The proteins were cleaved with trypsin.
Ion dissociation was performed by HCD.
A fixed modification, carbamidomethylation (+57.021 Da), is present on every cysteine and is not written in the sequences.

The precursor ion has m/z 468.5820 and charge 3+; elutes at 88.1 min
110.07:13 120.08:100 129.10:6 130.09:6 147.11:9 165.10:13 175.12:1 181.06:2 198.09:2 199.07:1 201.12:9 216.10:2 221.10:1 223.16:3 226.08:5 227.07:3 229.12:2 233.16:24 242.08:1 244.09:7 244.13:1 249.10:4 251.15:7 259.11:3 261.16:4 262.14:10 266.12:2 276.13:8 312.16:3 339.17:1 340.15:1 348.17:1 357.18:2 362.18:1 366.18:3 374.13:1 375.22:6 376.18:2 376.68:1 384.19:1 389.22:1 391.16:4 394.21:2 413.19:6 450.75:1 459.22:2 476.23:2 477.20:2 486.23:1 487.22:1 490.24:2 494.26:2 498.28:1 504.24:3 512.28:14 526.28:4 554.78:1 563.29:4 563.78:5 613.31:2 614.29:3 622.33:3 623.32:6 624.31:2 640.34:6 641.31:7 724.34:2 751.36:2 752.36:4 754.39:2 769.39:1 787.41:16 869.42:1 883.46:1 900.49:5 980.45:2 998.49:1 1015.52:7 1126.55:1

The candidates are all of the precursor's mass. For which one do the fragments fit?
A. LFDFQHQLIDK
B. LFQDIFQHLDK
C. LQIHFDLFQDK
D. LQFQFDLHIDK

B (LFQDIFQHLDK). Matching the b and y ions to the spectrum gives 4 for A, 13 for B, 3 for C and 6 for D.

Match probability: 99%
Peak labels:
- 147.11: y1+ +K
- 262.14: y2+ +D
- 375.22: y3+ +L
- 512.28: y4+ +H
- 640.34: y5+ +Q
- 787.41: y6+ +F
- 394.21: y6++
- 900.49: y7+ +I
- 450.75: y7++
- 1015.52: y8+ +D
- 261.16: b2+ +LF
- 389.22: b3+ +Q
- 504.24: b4+ +D
- 129.10: y1-H2O+
- 130.09: y1-NH3+
- 244.13: y2-H2O+
- 622.33: y5-H2O+
- 623.32: y5-NH3+
- 769.39: y6-H2O+
- 998.49: y8-NH3+
- 1126.55: y9-NH3+
- 563.78: y9-NH3++
- 486.23: b4-H2O+
- 487.22: b4-NH3+
- 563.29: b9-NH3++
- 233.16: a2+
- 201.12: int(DI-CO)
- 216.10: int(QD-CO)
- 223.16: int(HL-CO)
- 229.12: int(DI)
- 244.09: int(QD)
- 251.15: int(HL)
- 266.12: int(QH)
- 276.13: int(FQ)
- 357.18: int(QDI)
- 366.18: int(HLD)
- 391.16: int(FQD)
- 413.19: int(FQH)
- 526.28: int(IFQH)
- 110.07: immonium H
- 120.08: immonium F